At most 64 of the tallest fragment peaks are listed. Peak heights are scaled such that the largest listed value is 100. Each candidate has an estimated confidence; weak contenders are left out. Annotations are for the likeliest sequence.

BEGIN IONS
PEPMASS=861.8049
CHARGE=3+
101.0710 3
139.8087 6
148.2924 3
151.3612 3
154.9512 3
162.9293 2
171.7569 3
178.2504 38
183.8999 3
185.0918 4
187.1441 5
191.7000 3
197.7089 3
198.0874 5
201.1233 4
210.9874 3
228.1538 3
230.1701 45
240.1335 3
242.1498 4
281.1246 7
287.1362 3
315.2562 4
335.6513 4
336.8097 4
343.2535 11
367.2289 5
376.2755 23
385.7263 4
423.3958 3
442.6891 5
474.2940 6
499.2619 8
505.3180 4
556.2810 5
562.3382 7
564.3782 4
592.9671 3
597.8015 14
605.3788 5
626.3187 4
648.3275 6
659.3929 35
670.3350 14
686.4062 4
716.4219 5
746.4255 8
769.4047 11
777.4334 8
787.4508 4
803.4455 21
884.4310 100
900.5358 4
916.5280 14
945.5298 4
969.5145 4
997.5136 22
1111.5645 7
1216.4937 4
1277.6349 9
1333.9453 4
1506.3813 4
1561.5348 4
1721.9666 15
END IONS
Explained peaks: immonium Q (101.0710), int SP (185.0918), cleaved tag (230.1701), int LQ (242.1498), b1 (367.2289), y1 (376.2755), b7^2+ (499.2619), y2 (505.3180), b8^2+ (556.2810), y3 (562.3382), b9-H2O^2+ (597.8015), b10-H2O^2+ (648.3275), y4 (659.3929), b4 (670.3350), y11^2+ (686.4062), y5 (746.4255), b5 (769.4047), y6 (803.4455), b6 (884.4310), y7 (916.5280), a7 (969.5145), b7 (997.5136), b8 (1111.5645)
Leading candidate: (tmt)-HSSEVDINTTLQILGSPGEK(tmt) (almost certain)
Modified residues: a TMT 6/10/11-plex tag on the N-terminus and a TMT 6/10/11-plex tag on K20
Monoisotopic mass: 2582.3957 Da
Matched intensity: 62%
Neutral mass: 2582.393 Da

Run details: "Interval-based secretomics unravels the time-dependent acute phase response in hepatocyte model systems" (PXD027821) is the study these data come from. Species: Homo sapiens. Sample details: material: secretome (cell culture supernatant). Digestion: trypsin. MS used: Q Exactive.